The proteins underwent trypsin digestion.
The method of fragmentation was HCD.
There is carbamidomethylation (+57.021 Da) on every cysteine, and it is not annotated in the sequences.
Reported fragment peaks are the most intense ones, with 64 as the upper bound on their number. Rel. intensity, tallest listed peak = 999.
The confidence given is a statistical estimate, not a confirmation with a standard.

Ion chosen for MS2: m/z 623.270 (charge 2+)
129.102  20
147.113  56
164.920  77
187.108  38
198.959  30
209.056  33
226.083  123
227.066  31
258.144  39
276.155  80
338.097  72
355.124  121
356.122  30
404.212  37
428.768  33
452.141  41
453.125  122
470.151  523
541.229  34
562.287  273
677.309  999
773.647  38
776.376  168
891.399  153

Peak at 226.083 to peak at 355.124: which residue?
gap=129.041; residue=glutamate (E); residue mass=129.043

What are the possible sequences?
1) (pyro)-QNEDVDSAQEK: 99%

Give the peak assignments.
y1-H2O = 129.102, y1 = 147.113, b2-NH3 = 209.056, b2 = 226.083, y2-H2O = 258.144, y2 = 276.155, b3-NH3 = 338.097, b3 = 355.124, y3 = 404.212, b4-H2O = 452.141, b4-NH3 = 453.125, b4 = 470.151, y5 = 562.287, y6 = 677.309, y7 = 776.376, y8 = 891.399

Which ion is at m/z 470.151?
m/z 470.151 is labelled b4, which refers to the first 4 residues (QNED), charge 1+.

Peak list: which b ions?
b2, b3 and b4.

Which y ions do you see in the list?
y1, y2, y3, y5, y6, y7 and y8.